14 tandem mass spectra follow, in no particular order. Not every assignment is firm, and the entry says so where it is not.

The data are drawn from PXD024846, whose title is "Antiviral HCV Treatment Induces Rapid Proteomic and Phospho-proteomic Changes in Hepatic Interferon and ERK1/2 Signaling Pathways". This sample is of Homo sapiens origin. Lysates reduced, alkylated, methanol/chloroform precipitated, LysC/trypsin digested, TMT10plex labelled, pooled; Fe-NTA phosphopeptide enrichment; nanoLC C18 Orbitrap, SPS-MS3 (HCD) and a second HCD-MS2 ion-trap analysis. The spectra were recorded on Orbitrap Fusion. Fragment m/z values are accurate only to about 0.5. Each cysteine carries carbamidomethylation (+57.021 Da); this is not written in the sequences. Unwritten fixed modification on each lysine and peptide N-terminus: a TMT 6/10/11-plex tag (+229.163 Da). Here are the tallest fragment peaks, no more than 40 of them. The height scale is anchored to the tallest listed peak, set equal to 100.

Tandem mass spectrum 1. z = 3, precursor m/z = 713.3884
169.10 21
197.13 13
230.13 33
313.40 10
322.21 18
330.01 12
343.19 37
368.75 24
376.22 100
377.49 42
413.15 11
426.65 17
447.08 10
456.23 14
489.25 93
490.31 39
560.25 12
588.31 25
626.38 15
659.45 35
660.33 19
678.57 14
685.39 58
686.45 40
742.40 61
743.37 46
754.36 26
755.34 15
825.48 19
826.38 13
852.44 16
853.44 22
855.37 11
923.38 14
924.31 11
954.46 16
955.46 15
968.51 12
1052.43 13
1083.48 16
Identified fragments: 376.22 y1 +K, 489.25 y2 +L, 588.31 y3 +V, 685.39 y4 +P, 742.40 y5 +G, 343.19 b1 +L, 456.23 b2 +L, 923.38 b6, 1052.43 b7 +E, 853.44 y6-NH3, 754.36 b5-H3PO4, 954.46 b7-H3PO4, 1083.48 b8-H3PO4, 678.57 b11-H3PO4 2+, 426.65 b5 2+ or y6-H2O 2+, 825.48 b6-H3PO4 or b13 2+, 852.44 b5 or y6-H2O, 490.31 y2 isotope, 755.34 b5-H3PO4 isotope
Putative IDs:
* LLS(+79.97)TQAEESQGPVLK (80%)
* LLST(+79.97)QAEESQGPVLK (20%)

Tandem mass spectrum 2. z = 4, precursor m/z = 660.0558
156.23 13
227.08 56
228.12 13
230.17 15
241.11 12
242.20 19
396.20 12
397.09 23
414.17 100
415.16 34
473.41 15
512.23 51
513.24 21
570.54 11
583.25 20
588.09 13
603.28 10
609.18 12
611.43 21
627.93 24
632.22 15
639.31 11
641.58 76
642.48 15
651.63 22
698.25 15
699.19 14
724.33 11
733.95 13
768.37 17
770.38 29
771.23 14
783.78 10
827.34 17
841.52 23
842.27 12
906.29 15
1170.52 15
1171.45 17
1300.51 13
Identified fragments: -
Putative IDs: no confident match

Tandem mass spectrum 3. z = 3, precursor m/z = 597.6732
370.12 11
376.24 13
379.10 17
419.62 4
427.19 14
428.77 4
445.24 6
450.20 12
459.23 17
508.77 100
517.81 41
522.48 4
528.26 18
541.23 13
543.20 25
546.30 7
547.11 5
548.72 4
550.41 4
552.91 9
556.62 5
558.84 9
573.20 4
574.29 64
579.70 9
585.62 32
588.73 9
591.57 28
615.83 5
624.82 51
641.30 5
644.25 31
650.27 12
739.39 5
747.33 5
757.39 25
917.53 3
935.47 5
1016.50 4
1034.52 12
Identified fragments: 376.24 y1 +K, 543.20 y2 +S(+79.97), 644.25 y3 +T, 757.39 y4 +L, 379.10 y4 2+, 428.77 y5 2+ +V, 747.33 b5, 935.47 b7 +ST, 1034.52 b8 +V, 517.81 b8 2+, 574.29 b9 2+ +L, 624.82 b10 2+ +T, 445.24 y2-H3PO4, 546.30 y3-H3PO4, 739.39 y4-H2O, 917.53 b7-H2O, 459.23 b7-H2O 2+, 1016.50 b8-H2O, 508.77 b8-H2O 2+, 591.57 p-H2O 3+
Putative IDs:
* FLASVSTVLTS(+79.97)K (98%)

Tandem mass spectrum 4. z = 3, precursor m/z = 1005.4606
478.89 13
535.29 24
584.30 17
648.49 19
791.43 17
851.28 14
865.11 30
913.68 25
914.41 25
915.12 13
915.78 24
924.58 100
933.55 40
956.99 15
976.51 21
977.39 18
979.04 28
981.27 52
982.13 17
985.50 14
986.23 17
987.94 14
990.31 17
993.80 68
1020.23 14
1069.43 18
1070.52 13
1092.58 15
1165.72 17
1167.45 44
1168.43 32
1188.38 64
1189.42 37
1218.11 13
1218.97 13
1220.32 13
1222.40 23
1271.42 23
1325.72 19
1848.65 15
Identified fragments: -
Putative IDs: not identified

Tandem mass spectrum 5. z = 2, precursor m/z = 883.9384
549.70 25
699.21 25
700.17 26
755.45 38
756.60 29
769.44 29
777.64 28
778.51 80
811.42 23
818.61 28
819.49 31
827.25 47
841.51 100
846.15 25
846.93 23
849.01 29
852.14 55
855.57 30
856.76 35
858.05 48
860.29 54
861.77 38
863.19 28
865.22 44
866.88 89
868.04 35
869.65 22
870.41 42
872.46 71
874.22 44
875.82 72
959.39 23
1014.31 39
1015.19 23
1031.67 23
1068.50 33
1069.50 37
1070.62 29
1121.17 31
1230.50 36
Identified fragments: -
Putative IDs: unidentified

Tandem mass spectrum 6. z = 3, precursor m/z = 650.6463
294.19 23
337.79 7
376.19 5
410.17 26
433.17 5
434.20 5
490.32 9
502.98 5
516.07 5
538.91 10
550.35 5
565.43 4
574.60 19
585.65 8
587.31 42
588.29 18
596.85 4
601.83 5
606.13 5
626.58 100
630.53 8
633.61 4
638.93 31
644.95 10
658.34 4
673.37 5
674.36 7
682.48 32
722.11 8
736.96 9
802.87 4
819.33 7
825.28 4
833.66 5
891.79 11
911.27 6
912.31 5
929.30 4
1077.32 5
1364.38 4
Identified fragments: 376.19 y1 +K, 433.17 y2 +G, 490.32 y3 +G, 587.31 y4 +P, 294.19 y4 2+, 674.36 y5 +S, 337.79 y5 2+, 929.30 b7, 538.91 b8 2+ +F, 574.60 b9 2+ +A, 638.93 b10 2+ +E, 682.48 b11 2+ +S, 911.27 b7-H2O, 565.43 b9-H2O 2+, 673.37 b11-H2O 2+, 644.95 p-H2O 3+, 588.29 y4 isotope
Putative IDs:
* DSGSS(+79.97)SVFAESPGGK (30%)
* DSGS(+79.97)SSVFAESPGGK (30%)
* DS(+79.97)GSSSVFAESPGGK (25%)
* DSGSSS(+79.97)VFAESPGGK (10%)

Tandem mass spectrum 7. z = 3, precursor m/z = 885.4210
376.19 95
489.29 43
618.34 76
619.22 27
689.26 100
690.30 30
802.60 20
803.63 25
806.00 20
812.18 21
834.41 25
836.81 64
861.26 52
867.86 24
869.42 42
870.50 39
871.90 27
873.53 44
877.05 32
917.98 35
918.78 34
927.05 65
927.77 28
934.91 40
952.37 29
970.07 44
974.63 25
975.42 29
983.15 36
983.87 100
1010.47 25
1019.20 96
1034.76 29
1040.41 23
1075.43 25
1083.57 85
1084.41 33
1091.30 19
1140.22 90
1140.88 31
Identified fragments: -
Putative IDs: no confident match

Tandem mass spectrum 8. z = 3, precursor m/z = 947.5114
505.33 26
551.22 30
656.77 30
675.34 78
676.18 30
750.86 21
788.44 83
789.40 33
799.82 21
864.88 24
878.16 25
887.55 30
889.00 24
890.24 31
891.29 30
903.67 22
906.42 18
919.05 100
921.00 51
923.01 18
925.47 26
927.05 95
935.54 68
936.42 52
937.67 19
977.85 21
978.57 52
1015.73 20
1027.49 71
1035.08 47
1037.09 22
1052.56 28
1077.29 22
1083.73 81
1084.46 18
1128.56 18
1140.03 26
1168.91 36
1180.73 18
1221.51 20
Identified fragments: 505.33 y2 +EK, 675.34 y4 +GL, 788.44 y5 +I, 887.55 y6 +V, 1015.73 y7 +Q, 1084.46 b7, 656.77 b9 2+ +DL, 1027.49 b16 2+, 1083.73 b17 2+ +I, 1168.91 b19 2+ +GL, 551.22 b8-H3PO4 2+, 750.86 b12-H3PO4 2+, 864.88 b14-H3PO4 2+, 799.82 b13-H3PO4 2+ or b12 2+, 977.85 b15 2+ or b16-H3PO4 2+, 676.18 y4 isotope, 789.40 y5 isotope
Putative IDs:
* ASRYS(+79.97)IPDLAVDVEQVIGLEK (85%)
* AS(+79.97)RYSIPDLAVDVEQVIGLEK (15%)

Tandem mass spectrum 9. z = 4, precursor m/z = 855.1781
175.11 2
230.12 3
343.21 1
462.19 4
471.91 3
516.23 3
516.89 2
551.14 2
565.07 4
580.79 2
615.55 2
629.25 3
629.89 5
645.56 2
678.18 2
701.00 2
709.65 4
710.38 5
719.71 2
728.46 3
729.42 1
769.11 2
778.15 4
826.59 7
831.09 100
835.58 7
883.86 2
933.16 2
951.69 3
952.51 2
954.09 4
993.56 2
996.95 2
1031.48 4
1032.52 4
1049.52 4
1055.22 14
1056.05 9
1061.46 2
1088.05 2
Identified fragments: 462.19 y4, 1031.48 y7 +PKD, 516.23 y7 2+, 343.21 b1 +L, 471.91 b4 2+ +LKE, 565.07 b6 2+ +GE, 728.46 b9 2+ +EPT, 778.15 b10 2+ +V, 951.69 b13-H3PO4 2+, 831.09 p-H3PO4 4+
Putative IDs:
* LLKEGEEPTVYS(+79.97)DEEEPKDESAR (85%)
* LLKEGEEPT(+79.97)VYSDEEEPKDESAR (10%)
* LLKEGEEPTVY(+79.97)SDEEEPKDESAR (5%)

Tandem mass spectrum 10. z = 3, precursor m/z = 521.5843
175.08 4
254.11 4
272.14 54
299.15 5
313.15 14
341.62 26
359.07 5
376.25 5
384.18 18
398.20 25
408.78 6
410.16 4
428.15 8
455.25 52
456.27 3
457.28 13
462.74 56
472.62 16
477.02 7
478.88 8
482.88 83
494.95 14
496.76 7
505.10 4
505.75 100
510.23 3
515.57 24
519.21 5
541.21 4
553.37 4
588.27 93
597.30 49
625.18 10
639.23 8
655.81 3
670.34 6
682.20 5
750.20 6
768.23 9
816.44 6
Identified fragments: 175.08 y1 +R, 272.14 y2 +P, 639.23 y5 +LSS(+79.97), 768.23 y6 +E, 359.07 b1 +E, 625.18 b3 +EH, 313.15 b3 2+, 682.20 b4 +G, 341.62 b4 2+, 398.20 b5 2+ +I, 462.74 b6 2+ +E, 519.21 b7 2+ +L, 254.11 y2-H2O, 428.15 y4-H3PO4, 541.21 y5-H3PO4, 670.34 y6-H3PO4, 510.23 b7-H2O 2+, 597.30 a3 or b9-H3PO4 2+, 515.57 p-H2O 3+
Putative IDs:
* EEHGIELSS(+79.97)PR (95%)

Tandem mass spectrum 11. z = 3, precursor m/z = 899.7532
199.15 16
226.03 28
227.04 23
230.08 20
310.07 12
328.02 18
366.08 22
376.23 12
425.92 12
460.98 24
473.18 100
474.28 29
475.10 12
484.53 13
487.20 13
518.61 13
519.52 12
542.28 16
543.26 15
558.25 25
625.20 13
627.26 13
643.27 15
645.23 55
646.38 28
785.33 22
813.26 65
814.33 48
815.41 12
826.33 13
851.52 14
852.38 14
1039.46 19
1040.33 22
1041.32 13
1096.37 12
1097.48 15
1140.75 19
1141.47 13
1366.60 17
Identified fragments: 376.23 y1 +K, 473.18 y2 +P, 1141.47 y19 2+, 487.20 b3 +EGA, 558.25 b4 +A, 645.23 b5 +S, 813.26 b7 +PA, 1039.46 b9 +PE, 542.28 y3-H3PO4, 643.27 y4-H3PO4, 627.26 b5-H2O, 785.33 a7, 474.28 y2 isotope, 646.38 b5 isotope
Putative IDs:
* EGAASPAPETPQPTS(+79.97)PETS(+79.97)PK (80%)
* EGAASPAPETPQPT(+79.97)SPETS(+79.97)PK (10%)
* EGAASPAPETPQPTSPET(+79.97)S(+79.97)PK (5%)

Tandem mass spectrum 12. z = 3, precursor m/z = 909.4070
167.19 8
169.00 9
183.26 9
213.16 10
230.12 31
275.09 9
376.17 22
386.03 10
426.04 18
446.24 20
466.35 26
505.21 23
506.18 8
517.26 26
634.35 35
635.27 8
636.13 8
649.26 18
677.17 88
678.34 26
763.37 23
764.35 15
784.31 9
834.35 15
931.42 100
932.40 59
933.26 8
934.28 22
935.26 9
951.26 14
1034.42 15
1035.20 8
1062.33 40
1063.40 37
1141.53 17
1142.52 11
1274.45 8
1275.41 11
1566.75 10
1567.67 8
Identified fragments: 376.17 y1 +K, 505.21 y2 +E, 634.35 y3 +E, 763.37 y4 +E, 834.35 y5 +A, 931.42 y6 +P, 466.35 y6 2+, 1141.53 y8 +PL, 446.24 b2 +SE, 517.26 b3 +A, 677.17 b4 +C, 934.28 b6 +PC, 1062.33 b7 +Q, 1274.45 b9 +PD, 1566.75 y13-H3PO4, 649.26 a4, 1034.42 a7, 784.31 y12 2+ or b12-H2O 2+, 506.18 y2 isotope, 635.27 y3 isotope, 678.34 b4 isotope, 932.40 y6 isotope, 935.26 b6 isotope, 1142.52 y8 isotope
Putative IDs:
* SEACPCQPDSGS(+79.97)PLPAEEEK (80%)
* SEACPCQPDS(+79.97)GSPLPAEEEK (15%)

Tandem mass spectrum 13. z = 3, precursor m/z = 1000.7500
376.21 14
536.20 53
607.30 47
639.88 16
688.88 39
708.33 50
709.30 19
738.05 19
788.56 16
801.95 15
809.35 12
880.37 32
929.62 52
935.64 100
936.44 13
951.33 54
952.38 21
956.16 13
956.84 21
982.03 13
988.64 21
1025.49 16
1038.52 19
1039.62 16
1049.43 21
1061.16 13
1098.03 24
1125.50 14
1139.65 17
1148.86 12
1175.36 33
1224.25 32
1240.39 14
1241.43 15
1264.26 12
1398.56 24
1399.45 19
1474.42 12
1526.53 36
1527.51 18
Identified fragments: 376.21 y1 +K, 536.20 y2 +C, 607.30 y3 +A, 708.33 y4 +T, 988.64 y6 +S(+79.97)L, 1474.42 y10, 738.05 y10 2+, 801.95 y11 2+ +Q, 982.03 y15 2+, 1025.49 y16 2+ +S, 1061.16 y17 2+ +A, 809.35 b6, 880.37 b7 +A, 951.33 b8 +A, 1038.52 b9 +S, 1125.50 b10 +S, 1240.39 b11 +D, 1398.56 b13 +SA, 1526.53 b14 +Q, 688.88 y10-H3PO4 2+, 788.56 y12-H3PO4 2+, 1098.03 b20-H3PO4 2+, 1148.86 b21-H3PO4 2+, 1224.25 b22-H2O 2+, 1264.26 b23-H3PO4 2+, 709.30 y4 isotope, 952.38 b8 isotope, 1039.62 b9 isotope, 1399.45 b13 isotope, 1527.51 b14 isotope
Putative IDs:
* GGSYSQAASSDSAQGS(+79.97)DM(+15.99)S(+79.97)LTACK (85%)
* GGSYSQAASSDS(+79.97)AQGSDM(+15.99)S(+79.97)LTACK (5%)

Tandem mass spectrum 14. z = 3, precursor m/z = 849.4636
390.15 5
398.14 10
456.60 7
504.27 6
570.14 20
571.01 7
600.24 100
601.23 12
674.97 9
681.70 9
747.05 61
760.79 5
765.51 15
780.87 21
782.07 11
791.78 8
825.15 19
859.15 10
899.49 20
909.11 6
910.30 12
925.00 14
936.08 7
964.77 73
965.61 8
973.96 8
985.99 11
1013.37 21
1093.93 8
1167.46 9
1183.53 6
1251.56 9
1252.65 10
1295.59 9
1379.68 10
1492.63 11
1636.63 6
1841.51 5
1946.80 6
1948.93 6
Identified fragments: -
Putative IDs: no confident match